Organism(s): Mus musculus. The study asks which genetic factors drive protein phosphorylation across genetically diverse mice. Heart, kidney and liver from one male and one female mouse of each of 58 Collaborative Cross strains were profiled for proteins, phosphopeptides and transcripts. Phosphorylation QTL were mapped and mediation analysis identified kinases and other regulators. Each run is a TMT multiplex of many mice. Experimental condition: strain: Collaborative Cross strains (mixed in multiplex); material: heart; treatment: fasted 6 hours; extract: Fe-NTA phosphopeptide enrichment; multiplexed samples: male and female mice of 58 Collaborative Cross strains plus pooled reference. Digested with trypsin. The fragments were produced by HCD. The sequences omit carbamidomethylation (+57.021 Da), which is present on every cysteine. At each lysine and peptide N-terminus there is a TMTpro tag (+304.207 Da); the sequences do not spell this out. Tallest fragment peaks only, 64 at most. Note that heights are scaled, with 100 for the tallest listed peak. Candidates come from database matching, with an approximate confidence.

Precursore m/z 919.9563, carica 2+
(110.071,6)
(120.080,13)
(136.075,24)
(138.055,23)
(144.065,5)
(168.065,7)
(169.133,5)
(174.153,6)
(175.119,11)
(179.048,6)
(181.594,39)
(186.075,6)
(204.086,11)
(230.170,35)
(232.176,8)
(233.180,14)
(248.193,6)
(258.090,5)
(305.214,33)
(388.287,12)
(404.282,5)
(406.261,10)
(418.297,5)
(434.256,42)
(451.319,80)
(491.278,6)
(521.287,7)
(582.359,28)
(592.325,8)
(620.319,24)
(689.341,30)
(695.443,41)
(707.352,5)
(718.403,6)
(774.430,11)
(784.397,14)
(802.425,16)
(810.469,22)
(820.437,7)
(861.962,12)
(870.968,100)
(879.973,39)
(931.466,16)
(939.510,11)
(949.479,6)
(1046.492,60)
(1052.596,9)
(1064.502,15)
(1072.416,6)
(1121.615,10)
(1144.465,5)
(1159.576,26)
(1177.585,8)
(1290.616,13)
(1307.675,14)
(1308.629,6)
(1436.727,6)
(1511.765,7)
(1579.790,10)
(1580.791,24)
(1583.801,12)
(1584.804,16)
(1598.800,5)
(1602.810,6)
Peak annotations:
ion	m/z
y1	451.32
y2	582.36
y3	695.44
y4	810.47
y5	939.51
y6	1052.60
b1	434.26
b2	491.28
b3	620.32
b7	1144.47
y7-H3PO4	1121.62
y9-H3PO4	1307.68
b4-H3PO4	689.34
b5-H3PO4	802.43
b6-H3PO4	931.47
b7-H3PO4	1046.49
b8-H3PO4	1159.58
b9-H3PO4	1290.62
a1	406.26
a3	592.33
precursor-H3PO4^2+	870.97
cleaved tag	305.21
Top candidate: EGES(+79.97)LEDLMK
How sure: 99%
Modifications: phosphorylation on S4
Molecular formula: C63[13C]14H130N13[15N]4O29PS
Theoretical neutral mass: 1837.9030 Da
Precursor error: -2.7 ppm
Source protein: Plastin-2 (Lcp1, Q61233)
Location: 254-263